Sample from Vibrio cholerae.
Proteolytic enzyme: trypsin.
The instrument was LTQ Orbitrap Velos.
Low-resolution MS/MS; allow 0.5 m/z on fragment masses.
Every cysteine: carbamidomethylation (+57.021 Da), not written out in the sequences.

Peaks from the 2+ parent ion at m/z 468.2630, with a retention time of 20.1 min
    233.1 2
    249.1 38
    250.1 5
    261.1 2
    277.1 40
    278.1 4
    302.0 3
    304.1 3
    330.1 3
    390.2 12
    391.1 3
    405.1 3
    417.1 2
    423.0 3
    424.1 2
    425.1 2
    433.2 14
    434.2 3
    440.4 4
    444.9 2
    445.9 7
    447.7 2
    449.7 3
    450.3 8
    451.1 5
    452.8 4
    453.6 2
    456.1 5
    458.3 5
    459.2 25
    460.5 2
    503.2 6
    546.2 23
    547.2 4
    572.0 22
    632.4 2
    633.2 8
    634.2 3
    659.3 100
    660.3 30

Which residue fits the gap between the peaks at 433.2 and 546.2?
Between the peaks lies a gap of 113.0, matching leucine or isoleucine (L/I), for which the residue mass is 113.1.

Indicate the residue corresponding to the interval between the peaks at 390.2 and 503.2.
The interval measures 113.0 and matches leucine or isoleucine (L/I), residue mass 113.1.

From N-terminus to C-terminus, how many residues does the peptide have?
Its length is 7 residues.

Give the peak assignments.
304.1 y2 | 433.2 y3 | 546.2 y4 | 659.3 y5 | 330.1 y5++ | 277.1 b2 | 390.2 b3 | 503.2 b4 | 632.4 b5 | 249.1 a2 | 459.2 precursor-H2O++ | 391.1 b3 13C | 434.2 y3 13C | 547.2 y4 13C | 660.3 y5 13C

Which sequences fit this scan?
#1 YILIEER (0.90)